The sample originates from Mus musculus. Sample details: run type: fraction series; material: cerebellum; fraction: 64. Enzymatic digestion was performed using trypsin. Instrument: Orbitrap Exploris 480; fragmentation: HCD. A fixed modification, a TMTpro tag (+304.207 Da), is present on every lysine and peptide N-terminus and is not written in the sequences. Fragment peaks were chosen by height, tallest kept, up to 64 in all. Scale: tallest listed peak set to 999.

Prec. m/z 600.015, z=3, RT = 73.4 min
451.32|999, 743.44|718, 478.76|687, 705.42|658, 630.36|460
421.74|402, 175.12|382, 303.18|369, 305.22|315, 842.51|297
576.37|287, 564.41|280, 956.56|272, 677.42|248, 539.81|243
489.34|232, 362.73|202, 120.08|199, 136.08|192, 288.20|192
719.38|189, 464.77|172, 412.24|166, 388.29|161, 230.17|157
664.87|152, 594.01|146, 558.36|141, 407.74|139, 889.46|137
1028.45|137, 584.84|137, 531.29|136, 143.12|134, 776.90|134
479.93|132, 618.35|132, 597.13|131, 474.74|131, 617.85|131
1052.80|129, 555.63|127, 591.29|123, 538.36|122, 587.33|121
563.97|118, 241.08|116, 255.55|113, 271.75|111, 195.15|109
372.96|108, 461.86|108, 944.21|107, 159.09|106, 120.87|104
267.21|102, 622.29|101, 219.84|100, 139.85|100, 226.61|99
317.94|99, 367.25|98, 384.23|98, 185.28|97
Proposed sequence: ALSEHNVLVVEGAR
Assignment confidence: near certain, 99%
Calculated mass: 1797.0069 Da | Backbone bonds with an ion: 10 of 13 | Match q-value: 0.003 | Protein: Zinc finger and BTB domain-containing protein 5 (Zbtb5, Q7TQG0) | Measured neutral mass: 1797.023 Da | Order not shown by the fragments: A1-L2, V10-E11, G12-A13
Peak assignments:
y1+ 175.12
y3+ 303.18
y5+ 531.29
y6+ 630.36
y7+ 743.44
y8+ 842.51
y9+ 956.56
b2+ 489.34
b3+ 576.37
b4+ 705.42
b5++ 421.74
b6++ 478.76
b8++ 584.84
b3-H2O+ 558.36
a4+ 677.42
precursor-H2O+++ 594.01
tag ion 305.22